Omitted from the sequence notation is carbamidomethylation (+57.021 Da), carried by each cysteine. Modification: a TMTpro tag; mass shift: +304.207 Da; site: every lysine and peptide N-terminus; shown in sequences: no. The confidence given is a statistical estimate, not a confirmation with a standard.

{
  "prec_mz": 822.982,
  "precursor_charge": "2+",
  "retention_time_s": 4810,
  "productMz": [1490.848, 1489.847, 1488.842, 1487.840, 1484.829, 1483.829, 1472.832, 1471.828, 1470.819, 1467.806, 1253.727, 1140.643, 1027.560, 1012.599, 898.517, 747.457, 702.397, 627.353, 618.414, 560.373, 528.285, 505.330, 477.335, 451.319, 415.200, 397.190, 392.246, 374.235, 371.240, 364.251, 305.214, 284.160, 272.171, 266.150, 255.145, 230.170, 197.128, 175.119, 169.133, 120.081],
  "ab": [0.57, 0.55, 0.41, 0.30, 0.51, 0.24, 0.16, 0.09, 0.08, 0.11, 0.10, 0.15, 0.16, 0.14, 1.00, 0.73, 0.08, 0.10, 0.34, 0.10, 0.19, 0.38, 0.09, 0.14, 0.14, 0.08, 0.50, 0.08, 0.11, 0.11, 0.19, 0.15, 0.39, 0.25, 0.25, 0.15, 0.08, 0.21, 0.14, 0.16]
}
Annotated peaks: 175.119 = y1 +R, 272.171 = y2 +P, 371.240 = y3 +V, 702.397 = y6 +SMI, 898.517 = y8 +PV, 1027.560 = y9 +E, 1140.643 = y10 +I, 1253.727 = y11 +L, 392.246 = b1 +S, 505.330 = b2 +L, 618.414 = b3 +I, 747.457 = b4 +E, 255.145 = y2-NH3, 1012.599 = b7-H2O, 364.251 = a1, 477.335 = a2, 169.133 = internal-PV-CO, 197.128 = internal-PV, 266.150 = internal-PVS-H2O, 284.160 = internal-PVS, 415.200 = internal-PVSM, 528.285 = internal-PVSMI, 627.353 = internal-PVSMIV, 305.214 = whole tag
Call: SLIEPVSMIVPR, probability 90%
Modifications: only the fixed ones; Monoisotopic mass: 1643.9605 Da; Matched intensity: 62%; Backbone bonds with an ion: 8 of 11; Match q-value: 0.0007; Order not fixed by the main ion series: P5-V6, S7-I9

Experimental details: The biological material was derived from Rattus norvegicus. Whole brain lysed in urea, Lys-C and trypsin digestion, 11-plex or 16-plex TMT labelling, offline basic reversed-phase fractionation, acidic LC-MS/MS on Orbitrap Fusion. Sample details: material: whole brain. Digested with trypsin. Setup: Orbitrap Fusion, HCD.